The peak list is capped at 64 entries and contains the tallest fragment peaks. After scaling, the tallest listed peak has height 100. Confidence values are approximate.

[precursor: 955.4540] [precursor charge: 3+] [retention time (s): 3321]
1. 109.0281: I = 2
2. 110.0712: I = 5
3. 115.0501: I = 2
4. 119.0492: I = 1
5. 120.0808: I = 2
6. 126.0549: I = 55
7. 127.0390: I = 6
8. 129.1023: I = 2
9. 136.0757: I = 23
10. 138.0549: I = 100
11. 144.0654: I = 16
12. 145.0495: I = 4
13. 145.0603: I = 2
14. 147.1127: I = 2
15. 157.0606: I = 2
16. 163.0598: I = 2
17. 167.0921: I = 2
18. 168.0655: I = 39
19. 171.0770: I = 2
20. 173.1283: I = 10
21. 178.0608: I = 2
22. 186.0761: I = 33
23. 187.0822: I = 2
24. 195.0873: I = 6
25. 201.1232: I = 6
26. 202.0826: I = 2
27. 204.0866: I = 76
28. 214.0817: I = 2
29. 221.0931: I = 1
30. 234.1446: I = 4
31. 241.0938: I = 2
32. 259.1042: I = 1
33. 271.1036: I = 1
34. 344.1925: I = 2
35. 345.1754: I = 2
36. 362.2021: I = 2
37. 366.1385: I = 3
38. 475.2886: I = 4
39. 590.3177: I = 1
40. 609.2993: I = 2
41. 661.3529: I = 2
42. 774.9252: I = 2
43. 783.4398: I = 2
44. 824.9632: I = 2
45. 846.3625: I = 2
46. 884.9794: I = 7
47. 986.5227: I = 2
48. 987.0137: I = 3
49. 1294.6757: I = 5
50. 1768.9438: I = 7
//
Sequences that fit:
1. LHRLN[Glycan:HexNAc4Hex3]ASIADLQSK | 0.90
Modifications: an N-glycan of composition HexNAc4Hex3 on N5 | Calculated monoisotopic mass: 2863.3445 Da | Precursor error: -1.5 ppm | Cleavages seen: 6 of 13
Fragment matches: y1 147.1127, y2 234.1446, y3 362.2021, y4 475.2886, y5 590.3177, y6 661.3529, y1-H2O 129.1023, y3-H2O 344.1925, y3-NH3 345.1754, oxonium HexNAc fragment 138.0549, oxonium HexNAc fragment 144.0654, oxonium HexNAc-2H2O 168.0655, oxonium HexNAc-H2O 186.0761, oxonium HexNAc 204.0866, oxonium HexHexNAc 366.1385, Y0²⁺ 783.4398, Y1²⁺ 884.9794, Y2²⁺ 986.5227, Y1 1768.9438, int. SI-CO 173.1283, int. SI 201.1232, imm H 110.0712

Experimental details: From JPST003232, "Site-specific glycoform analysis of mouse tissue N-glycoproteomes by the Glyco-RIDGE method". The material is from Mus musculus. Protease: trypsin. Instrument = LTQ Orbitrap Velos.